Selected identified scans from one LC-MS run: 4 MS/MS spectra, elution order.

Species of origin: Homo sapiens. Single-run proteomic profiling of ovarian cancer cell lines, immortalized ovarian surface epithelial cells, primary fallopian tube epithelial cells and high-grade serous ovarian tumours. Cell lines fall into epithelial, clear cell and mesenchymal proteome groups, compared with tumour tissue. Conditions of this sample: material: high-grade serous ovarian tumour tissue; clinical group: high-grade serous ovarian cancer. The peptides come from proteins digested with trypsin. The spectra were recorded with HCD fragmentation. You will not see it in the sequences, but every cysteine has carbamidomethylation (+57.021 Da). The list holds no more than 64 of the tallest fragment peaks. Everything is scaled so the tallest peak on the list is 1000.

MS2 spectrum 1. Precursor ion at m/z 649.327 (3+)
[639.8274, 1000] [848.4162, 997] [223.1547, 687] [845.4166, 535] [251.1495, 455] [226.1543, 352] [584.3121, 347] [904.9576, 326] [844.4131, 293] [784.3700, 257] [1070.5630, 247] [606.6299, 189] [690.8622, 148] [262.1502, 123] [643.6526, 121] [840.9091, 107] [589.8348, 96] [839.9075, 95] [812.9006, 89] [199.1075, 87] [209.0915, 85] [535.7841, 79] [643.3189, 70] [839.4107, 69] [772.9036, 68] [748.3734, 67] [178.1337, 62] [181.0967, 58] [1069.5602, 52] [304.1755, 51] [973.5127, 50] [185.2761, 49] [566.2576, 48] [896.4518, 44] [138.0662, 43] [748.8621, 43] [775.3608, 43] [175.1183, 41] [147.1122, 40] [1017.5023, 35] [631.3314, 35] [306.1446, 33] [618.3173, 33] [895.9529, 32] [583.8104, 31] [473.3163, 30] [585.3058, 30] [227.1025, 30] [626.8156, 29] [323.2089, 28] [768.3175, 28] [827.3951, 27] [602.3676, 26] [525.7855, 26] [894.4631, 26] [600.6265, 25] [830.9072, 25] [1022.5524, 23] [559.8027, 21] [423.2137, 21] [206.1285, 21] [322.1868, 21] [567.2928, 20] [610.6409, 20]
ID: HIAEDSDRKYEEVARK
Posterior probability: 0.99
Mods: none; Monoisotopic mass: 1944.9654 Da; Intensity explained: 43%
Peaks accounted for: 147.11 y1; 473.32 y4; 602.37 y5; 894.46 y7; 1022.55 y8; 589.83 y9^2; 690.86 y11^2; 748.37 y12^2; 812.90 y13^2; 848.42 y14^2; 904.96 y15^2; 251.15 b2; 322.19 b3; 566.26 b5; 768.32 b7; 839.41 y14-18^2; 839.91 y14-17^2; 895.95 y15-18^2; 896.45 y15-17^2; 304.18 b3-18; 223.15 a2; 643.32 parent-18^3; 643.65 parent-17^3

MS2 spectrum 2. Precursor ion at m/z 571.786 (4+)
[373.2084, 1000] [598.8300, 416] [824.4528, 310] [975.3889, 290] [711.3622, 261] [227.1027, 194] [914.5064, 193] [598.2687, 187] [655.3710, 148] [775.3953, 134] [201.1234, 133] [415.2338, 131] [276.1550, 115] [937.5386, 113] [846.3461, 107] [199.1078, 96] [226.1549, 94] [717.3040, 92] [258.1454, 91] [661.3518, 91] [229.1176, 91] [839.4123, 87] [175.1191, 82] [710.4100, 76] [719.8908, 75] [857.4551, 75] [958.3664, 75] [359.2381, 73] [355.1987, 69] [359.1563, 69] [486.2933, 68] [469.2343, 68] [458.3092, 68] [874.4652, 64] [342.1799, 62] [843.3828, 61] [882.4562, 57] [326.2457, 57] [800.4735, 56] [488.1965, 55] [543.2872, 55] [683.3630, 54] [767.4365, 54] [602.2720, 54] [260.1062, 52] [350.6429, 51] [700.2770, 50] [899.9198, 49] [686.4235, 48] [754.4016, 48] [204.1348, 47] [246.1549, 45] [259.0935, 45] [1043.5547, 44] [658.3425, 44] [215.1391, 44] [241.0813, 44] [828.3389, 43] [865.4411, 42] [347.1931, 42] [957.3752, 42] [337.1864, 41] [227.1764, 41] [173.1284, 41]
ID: KKDDDDEEIGGPKEELIPEK
Posterior probability: 0.99
Mods: none; Monoisotopic mass: 2283.1118 Da; Intensity explained: 56%
Peaks accounted for: 276.16 y2; 373.21 y3; 486.29 y4; 857.46 y7; 598.83 y11^2; 655.37 y12^2; 719.89 y13^2; 602.27 b5; 717.30 b6; 359.16 b6^2; 846.35 b7; 975.39 b8; 488.20 b8^2; 843.38 b15^2; 899.92 b16^2; 258.15 y2-18; 710.41 y6-18; 355.20 b3-17; 469.23 b4-18; 700.28 b6-17; 350.64 b6-17^2; 828.34 b7-18; 957.38 b8-18; 958.37 b8-17; 199.11 internal PE-28; 226.15 internal PK; 227.10 internal PE; 227.18 internal LI; 241.08 internal EE-18; 259.09 internal EE

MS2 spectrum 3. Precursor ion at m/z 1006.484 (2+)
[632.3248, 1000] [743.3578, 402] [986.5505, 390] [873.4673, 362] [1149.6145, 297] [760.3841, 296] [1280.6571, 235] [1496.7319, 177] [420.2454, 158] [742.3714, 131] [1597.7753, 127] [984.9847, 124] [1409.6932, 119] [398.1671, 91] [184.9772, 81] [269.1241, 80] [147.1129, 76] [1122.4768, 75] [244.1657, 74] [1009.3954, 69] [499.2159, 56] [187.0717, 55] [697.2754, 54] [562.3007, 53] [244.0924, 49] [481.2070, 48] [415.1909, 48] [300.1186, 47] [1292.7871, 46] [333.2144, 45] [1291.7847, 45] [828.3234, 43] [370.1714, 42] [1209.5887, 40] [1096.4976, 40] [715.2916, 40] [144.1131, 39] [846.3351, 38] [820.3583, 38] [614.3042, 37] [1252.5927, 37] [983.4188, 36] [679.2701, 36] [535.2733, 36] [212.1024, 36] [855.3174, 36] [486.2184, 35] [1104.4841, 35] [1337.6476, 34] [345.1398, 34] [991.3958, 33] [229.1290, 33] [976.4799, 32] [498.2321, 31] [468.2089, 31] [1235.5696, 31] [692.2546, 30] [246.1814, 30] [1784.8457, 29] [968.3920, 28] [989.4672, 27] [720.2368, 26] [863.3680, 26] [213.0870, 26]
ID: [+43.0058]-KGGETSEMYLIQPDSSVK
Posterior probability: 0.99
Mods: carbamylation on the N-terminus; Monoisotopic mass: 2010.9568 Da; Intensity explained: 80%
Peaks accounted for: 147.11 y1; 246.18 y2; 333.21 y3; 420.25 y4; 535.27 y5; 632.32 y6; 760.38 y7; 873.47 y8; 986.55 y9; 1149.61 y10; 1280.66 y11; 1409.69 y12; 1496.73 y13; 1597.78 y14; 229.13 b2; 415.19 b4; 1252.59 b11; 742.37 y7-18; 743.36 y7-17; 212.10 b2-17; 269.12 b3-17; 398.17 b4-17; 498.23 b5-18; 499.22 b5-17; 715.29 b7-17; 846.34 b8-17; 1009.40 b9-17; 1122.48 b10-17; 1235.57 b11-17; 144.11 a1; 187.07 internal GE; 213.09 internal PD; 244.09 internal GGE; 300.12 internal PDS; 345.14 internal GGET; 486.22 internal PDSSV

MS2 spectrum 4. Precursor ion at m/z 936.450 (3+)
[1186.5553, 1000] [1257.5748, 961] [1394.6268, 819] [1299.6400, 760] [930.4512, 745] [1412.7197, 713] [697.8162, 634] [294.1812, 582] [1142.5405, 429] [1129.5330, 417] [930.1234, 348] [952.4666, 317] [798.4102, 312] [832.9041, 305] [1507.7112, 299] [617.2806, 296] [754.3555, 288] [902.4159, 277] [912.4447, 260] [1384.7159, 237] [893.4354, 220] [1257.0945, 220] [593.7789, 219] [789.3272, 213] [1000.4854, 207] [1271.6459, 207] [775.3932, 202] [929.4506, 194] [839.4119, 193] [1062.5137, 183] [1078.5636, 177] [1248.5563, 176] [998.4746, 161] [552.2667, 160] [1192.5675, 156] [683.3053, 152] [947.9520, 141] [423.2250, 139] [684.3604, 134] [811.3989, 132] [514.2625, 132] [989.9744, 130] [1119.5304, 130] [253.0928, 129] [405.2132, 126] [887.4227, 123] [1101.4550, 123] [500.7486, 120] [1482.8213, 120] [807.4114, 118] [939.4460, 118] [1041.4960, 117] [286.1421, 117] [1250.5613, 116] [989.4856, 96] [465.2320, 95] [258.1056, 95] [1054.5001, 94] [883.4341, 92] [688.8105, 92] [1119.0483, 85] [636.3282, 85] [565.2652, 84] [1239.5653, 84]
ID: ERVEAVNMAEGIIHDTETKMEEFK via the M+1 peak
Posterior probability: 0.90
Mods: none; Monoisotopic mass: 2805.3313 Da; Intensity explained: 83%
Peaks accounted for: 294.18 y2; 423.23 y3; 552.27 y4; 683.31 y5; 811.40 y6; 912.44 y7; 1041.50 y8; 1142.54 y9; 1257.57 y10; 1394.63 y11; 697.82 y11^2; 1507.71 y12; 754.36 y12^2; 839.41 y14^2; 939.45 y16^2; 514.26 b4; 684.36 b6; 798.41 b7; 929.45 b8; 465.23 b8^2; 1000.49 b9; 500.75 b9^2; 1129.53 b10; 565.27 b10^2; 1186.56 b11; 593.78 b11^2; 1299.64 b12; 1412.72 b13; 775.39 b14^2; 832.90 b15^2; 883.43 b16^2; 947.95 b17^2; 998.47 b18^2; 1062.51 b19^2; 1192.57 b21^2; 1257.09 b22^2; 405.21 y3-18; 1239.57 y10-18; 688.81 y11-18^2; 989.49 b18-18^2; 989.97 b18-17^2; 1119.05 b20-18^2; 1119.53 b20-17^2; 1248.56 b22-17^2; 1271.65 a12; 930.12 parent-18^3; 930.45 parent-17^3; 253.09 internal HD